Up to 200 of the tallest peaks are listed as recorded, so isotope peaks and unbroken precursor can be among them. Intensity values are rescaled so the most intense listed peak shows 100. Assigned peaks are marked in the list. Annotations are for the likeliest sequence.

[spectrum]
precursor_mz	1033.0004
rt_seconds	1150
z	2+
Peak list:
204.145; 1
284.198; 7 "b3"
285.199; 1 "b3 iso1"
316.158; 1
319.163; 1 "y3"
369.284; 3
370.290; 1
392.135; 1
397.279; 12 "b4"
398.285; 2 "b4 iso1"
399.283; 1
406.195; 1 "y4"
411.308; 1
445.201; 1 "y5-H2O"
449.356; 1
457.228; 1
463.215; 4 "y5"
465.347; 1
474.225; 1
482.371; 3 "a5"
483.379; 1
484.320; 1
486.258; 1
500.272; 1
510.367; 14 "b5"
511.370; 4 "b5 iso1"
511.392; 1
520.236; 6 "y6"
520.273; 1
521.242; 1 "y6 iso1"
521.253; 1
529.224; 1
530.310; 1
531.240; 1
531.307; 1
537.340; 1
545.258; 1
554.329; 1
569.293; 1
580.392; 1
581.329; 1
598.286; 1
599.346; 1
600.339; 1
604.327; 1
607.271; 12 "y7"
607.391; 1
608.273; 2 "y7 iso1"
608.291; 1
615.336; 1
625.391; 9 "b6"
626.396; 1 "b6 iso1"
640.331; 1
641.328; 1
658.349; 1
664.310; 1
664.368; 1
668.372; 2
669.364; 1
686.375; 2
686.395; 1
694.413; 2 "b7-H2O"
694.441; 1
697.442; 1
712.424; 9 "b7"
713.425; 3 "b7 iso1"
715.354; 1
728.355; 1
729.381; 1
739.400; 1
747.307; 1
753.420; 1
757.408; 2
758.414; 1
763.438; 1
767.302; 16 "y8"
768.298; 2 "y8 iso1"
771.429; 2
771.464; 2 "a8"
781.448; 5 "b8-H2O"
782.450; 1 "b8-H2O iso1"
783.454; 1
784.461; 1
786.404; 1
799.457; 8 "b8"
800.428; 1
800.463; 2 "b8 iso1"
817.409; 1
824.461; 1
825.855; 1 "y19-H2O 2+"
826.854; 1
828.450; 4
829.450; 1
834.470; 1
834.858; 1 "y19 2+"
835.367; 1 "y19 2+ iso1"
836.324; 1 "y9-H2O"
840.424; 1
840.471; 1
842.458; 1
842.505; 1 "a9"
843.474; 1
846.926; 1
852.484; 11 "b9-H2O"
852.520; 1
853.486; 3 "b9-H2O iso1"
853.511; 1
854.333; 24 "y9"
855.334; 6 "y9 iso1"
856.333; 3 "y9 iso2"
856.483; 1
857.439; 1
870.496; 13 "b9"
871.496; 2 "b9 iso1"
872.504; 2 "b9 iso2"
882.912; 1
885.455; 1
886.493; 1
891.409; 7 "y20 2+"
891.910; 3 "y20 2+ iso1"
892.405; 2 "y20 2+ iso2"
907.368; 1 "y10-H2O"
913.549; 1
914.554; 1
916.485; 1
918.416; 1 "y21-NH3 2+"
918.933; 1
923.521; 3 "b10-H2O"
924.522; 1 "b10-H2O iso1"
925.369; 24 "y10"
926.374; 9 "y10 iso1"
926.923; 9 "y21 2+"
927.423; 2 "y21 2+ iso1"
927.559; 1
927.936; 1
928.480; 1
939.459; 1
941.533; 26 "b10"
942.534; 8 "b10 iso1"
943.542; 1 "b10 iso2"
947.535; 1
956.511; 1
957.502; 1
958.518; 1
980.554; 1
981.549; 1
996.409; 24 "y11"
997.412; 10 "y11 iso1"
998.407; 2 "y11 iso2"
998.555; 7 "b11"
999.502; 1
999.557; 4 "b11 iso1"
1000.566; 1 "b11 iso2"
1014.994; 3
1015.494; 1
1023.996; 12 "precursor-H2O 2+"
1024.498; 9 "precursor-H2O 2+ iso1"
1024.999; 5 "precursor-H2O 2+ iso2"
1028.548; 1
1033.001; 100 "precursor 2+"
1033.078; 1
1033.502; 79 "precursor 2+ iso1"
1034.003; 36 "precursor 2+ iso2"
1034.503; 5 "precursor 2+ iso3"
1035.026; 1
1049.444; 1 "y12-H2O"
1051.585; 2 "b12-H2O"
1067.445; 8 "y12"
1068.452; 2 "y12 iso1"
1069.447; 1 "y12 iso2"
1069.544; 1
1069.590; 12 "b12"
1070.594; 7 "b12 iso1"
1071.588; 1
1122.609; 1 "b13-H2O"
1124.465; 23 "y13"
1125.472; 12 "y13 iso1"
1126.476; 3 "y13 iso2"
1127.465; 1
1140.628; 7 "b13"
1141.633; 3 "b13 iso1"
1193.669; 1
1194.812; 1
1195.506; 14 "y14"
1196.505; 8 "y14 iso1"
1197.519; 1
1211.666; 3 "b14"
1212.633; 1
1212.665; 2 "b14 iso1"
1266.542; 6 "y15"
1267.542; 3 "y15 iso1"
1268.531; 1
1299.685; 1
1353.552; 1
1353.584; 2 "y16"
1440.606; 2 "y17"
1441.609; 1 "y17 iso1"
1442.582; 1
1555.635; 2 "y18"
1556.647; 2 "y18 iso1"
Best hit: VLALIDSSAAGAAASC(cam)SGGSDGK
How sure: very strong
Also possible: nothing close
Modified residues: carbamidomethylation on C16
Chemical formula: C83H141N25O34S
Theoretical neutral mass: 2063.9793 Da
Intensity explained: 89%
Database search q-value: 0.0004
Order taken from the database: V1-L2, D21-K23

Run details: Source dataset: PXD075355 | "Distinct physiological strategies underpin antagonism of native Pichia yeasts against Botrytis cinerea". Species in the dataset: Pichia kudriavzevii and Pichia kluyveri. enzyme=trypsin. The instrument used was timsTOF Pro.